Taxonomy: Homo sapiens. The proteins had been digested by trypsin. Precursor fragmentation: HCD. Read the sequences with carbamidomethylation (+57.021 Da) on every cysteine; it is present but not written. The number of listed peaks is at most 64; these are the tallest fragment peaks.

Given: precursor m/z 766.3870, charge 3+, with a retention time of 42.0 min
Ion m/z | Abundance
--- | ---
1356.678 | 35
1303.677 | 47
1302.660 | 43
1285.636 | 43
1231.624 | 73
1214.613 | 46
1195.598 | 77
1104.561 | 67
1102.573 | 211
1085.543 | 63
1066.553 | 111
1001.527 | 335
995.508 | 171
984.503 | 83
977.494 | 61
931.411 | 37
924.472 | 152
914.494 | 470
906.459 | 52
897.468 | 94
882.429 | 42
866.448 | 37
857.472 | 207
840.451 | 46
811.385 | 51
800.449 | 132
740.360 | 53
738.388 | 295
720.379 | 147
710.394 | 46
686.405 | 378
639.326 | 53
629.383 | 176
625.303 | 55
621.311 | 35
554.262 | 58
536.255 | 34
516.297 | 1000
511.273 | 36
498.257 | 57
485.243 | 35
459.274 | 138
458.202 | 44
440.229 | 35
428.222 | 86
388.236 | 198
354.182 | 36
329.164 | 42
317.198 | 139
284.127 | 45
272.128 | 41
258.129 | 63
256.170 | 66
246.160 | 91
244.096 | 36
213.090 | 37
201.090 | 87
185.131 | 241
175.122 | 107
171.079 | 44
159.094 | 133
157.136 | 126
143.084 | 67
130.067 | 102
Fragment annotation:
516.297	y6
914.494	y11
686.405	y8
1001.527	y12
738.388	b9
185.131	b2
1102.573	y13
857.472	y10
388.236	y4
629.383	y7
995.508	b11
924.472	b10
720.379	b9-H2O
317.198	y3
459.274	y5
159.094	immonium W
800.449	y9
157.136	a2
1066.553	b12
175.122	y1
897.468	y11-NH3
246.160	y2
201.090	AE internal
428.222	b5
984.503	y12-NH3
1195.598	b13
1231.624	y14
143.084	AA internal
256.170	b3
258.129	WA internal
1085.543	y13-NH3
977.494	b11-H2O
639.326	b8
906.459	b10-H2O
840.451	y10-NH3
710.394	a9
1302.660	y15
1285.636	y15-NH3
329.164	WAA internal
272.128	AAE internal
244.096	AGD internal
511.273	PGVWA internal
621.311	b8-H2O
485.243	b6
1356.678	y16-NH3
Best match: LAAGDGPGVWAAETSGGNGLGAAAAR
Match probability: 0.99
Close rivals: -
Chemical formula: C97H153N31O34 | Mass error: +8.5 ppm | Matched intensity: 87% | Protein match: Ubiquitin carboxyl-terminal hydrolase MINDY-2 (MINDY2, Q8NBR6) | Residues: 35-60 | Taxon: Homo sapiens | Stretches of unproven order: L1-A2, G4-D5, P7-G8